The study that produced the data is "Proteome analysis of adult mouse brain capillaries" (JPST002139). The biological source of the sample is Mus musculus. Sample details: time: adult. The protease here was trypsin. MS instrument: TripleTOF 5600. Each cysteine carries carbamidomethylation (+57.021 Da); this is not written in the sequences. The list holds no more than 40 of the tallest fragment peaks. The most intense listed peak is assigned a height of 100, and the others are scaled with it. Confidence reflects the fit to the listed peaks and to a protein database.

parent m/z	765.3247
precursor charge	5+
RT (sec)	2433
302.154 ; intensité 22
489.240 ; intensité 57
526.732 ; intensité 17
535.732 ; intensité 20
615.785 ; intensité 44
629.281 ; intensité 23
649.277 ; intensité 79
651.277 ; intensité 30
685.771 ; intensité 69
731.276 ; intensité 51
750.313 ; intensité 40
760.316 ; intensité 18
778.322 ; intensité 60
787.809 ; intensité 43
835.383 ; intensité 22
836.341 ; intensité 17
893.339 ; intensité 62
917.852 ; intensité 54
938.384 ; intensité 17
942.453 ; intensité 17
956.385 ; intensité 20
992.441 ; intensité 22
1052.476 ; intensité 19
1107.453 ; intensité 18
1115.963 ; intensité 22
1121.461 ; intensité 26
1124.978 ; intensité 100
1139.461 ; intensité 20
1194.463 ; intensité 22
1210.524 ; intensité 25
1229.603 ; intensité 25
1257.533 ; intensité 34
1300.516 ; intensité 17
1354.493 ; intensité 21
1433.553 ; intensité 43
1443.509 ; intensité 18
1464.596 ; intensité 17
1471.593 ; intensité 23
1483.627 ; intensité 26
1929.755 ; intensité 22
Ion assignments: 489.24 = y4 | 649.28 = y5 +C | 778.32 = y6 +E | 893.34 = y7 +D | 1107.45 = y9 +DV | 1194.46 = y10 +S | 1354.49 = y11 +C | 917.85 = y16^2+ | 1124.98 = y20^2+ | 750.31 = y20^3+ | 836.34 = b8 | 535.73 = b10^2+ +FS | 731.28 = b13^2+ +CAC | 787.81 = b14^2+ +L | 938.38 = b17^2+ +PGF | 760.32 = y6-H2O | 1929.76 = y17-H2O | 1115.96 = y20-H2O^2+ | 1443.51 = b13-H2O
Best match: CIHHGGSSFSCACLPGFIGTGHQCSDVDECAENR
Probability: 90%
Modified residues: only the fixed ones | Elemental formula: C154H232N50O55S5 | Monoisotopic mass: 3821.5498 Da | Error: +9.8 ppm | Share of listed intensity explained: 57% | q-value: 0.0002 | Precursor neutral mass: 3821.587 Da | Residues the ladder does not order: C1-S8, F9-S10, C11-C13, P15-F17, G19-Q23, D26-V27, A31-R34